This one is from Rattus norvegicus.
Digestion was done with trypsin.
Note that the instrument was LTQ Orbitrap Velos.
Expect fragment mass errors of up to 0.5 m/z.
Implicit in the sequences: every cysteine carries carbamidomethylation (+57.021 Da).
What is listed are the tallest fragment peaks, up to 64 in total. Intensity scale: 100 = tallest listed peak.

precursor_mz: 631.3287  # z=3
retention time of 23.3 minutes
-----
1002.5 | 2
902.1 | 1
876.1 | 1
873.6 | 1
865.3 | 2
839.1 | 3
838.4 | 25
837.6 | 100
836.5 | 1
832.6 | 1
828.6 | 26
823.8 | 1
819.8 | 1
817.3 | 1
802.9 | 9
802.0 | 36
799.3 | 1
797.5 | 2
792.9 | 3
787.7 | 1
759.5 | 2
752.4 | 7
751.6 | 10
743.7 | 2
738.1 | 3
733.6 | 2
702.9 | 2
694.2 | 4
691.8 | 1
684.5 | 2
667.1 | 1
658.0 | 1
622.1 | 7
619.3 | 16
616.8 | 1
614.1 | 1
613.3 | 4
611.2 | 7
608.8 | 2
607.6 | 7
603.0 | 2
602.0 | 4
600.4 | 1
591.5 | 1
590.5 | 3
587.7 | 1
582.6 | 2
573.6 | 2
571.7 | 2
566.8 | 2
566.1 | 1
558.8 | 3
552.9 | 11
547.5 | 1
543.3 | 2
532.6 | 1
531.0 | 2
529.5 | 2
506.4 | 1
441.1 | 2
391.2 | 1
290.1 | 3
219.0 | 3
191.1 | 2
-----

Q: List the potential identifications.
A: AFATDITDAEEDKIPKK, 99%

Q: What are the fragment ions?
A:
y5	613.3
y13^2	751.6
y14^2	802.0
y15^2	837.6
y15^3	558.8
b2	219.0
b3	290.1
b6	619.3
y14-18^2	792.9
y15-18^2	828.6
y15-18^3	552.9

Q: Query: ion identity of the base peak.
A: What appears at m/z 837.6 is y15^2, namely the last 15 residues (ATDITDAEEDKIPKK), charge 2+.

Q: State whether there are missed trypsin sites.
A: 2, after K13 and K16.

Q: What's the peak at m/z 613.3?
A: m/z 613.3 is labelled y5, which refers to the last 5 residues (KIPKK), charge 1+.

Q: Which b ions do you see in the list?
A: b2, b3 and b6.